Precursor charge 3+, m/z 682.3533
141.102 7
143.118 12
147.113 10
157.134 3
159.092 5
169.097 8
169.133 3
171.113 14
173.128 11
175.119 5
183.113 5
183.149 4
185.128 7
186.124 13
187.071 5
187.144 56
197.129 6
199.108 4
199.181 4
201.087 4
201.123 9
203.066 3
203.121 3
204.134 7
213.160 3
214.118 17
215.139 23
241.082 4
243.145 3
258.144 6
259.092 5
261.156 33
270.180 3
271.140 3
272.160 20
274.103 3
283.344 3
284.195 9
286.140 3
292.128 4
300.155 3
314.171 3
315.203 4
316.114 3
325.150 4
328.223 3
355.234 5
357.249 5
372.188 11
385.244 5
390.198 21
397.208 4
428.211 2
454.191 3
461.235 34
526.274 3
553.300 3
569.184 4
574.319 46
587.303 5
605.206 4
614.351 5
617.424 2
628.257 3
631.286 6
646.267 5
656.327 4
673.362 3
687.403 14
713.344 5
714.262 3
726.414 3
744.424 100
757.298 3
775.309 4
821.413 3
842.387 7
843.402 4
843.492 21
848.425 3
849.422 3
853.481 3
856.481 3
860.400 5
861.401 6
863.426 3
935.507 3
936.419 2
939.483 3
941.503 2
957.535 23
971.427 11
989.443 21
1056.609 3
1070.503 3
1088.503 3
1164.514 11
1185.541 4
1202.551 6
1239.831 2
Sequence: TLGLSDSGEEVNVGILAEGGK
Match probability: 99%
Next best: none in contention
Modified residues: none
Calculated mass: 2044.0324 Da
Matched intensity: 79%
Cleavages seen: 16 of 20
Organism: Dicentrarchus labrax
Measured neutral mass: 2044.038 Da
Peaks accounted for: 143.118 [int(LG-CO)]; 147.113 [y1]; 157.134 [int(LA-CO)]; 171.113 [int(LG)]; 173.128 [int(LS-CO)]; 183.113 [int(LS-H2O)]; 185.128 [int(LA)]; 186.124 [y2-H2O]; 187.071 [int(GE)]; 187.144 [a2]; 197.129 [b2-H2O]; 201.087 [int(AE)]; 201.123 [int(LS)]; 203.066 [int(SD)]; 204.134 [y2]; 214.118 [int(VN)]; 215.139 [b2]; 241.082 [int(EE-H2O)]; 243.145 [y3-H2O]; 258.144 [int(GLS)]; 259.092 [int(EE)]; 261.156 [y3]; 270.180 [int(VGI)]; 271.140 [int(NVG)]; 272.160 [b3]; 274.103 [int(SGE)]; 284.195 [int(LGL)]; 314.171 [int(LAE)]; 316.114 [int(GEE)]; 355.234 [int(GILA)]; 357.249 [a4]; 372.188 [y4-H2O]; 385.244 [b4]; 390.198 [y4]; 461.235 [y5]; 574.319 [y6]; 587.303 [b6]; 656.327 [b7-H2O]; 687.403 [y7]; 713.344 [b8-H2O]; 726.414 [y8-H2O]; 744.424 [y8]; 842.387 [b9-H2O]; 843.492 [y9]; 860.400 [b9]; 957.535 [y10]; 971.427 [b10-H2O]; 989.443 [b10]; 1056.609 [y11]; 1070.503 [b11-H2O]; 1088.503 [b11]; 1202.551 [b12]

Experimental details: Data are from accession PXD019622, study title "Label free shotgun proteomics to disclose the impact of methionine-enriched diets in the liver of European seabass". Source species: Dicentrarchus labrax. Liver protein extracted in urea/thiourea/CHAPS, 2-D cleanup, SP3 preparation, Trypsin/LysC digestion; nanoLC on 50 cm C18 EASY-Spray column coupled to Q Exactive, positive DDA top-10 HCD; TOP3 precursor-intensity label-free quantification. Conditions of this sample: material: liver; time: 85 days of feeding. The enzyme used for digestion was trypsin. Data were collected on Q Exactive.